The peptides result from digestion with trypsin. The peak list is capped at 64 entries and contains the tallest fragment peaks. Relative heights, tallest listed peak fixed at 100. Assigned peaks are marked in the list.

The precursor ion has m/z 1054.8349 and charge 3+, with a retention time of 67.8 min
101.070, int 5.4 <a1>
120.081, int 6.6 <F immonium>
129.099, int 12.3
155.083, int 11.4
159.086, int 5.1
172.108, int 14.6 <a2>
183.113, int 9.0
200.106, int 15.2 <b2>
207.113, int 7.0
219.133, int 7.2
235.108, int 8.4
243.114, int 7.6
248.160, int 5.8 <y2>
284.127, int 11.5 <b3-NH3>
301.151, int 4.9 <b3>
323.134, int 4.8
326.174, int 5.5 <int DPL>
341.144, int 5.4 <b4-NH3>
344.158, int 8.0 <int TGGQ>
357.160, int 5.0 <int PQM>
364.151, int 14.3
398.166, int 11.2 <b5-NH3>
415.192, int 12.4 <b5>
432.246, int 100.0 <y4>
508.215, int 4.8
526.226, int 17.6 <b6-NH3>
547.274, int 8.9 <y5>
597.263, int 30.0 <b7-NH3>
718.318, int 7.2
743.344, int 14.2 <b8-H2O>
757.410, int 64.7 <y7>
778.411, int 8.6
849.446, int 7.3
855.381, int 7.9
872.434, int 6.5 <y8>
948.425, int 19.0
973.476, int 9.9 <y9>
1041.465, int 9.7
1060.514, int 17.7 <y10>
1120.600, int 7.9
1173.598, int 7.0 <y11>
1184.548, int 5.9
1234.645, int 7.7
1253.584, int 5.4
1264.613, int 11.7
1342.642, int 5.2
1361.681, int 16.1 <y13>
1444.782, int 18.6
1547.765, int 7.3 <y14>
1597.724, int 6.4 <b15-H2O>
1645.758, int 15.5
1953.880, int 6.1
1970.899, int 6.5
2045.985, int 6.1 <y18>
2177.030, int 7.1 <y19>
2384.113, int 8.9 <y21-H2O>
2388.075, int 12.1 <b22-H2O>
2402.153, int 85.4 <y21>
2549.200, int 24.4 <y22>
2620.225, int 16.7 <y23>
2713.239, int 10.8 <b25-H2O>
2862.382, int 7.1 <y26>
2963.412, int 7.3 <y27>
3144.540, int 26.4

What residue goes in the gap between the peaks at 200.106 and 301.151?
Gap of 101.045 observed, consistent with residue mass 101.048 for threonine (T).

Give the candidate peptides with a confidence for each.
QATGGQAFPQMVFDHWSTLSTDPLDPSTK (confidence 0.99)

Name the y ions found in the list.
y2, y4, y5, y7, y8, y9, y10, y11, y13, y14, y18, y19, y21, y22, y23, y26 and y27.

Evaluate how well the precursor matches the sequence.
Computed m/z 1054.8327, giving +2.0 ppm error.

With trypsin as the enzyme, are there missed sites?
Zero missed sites.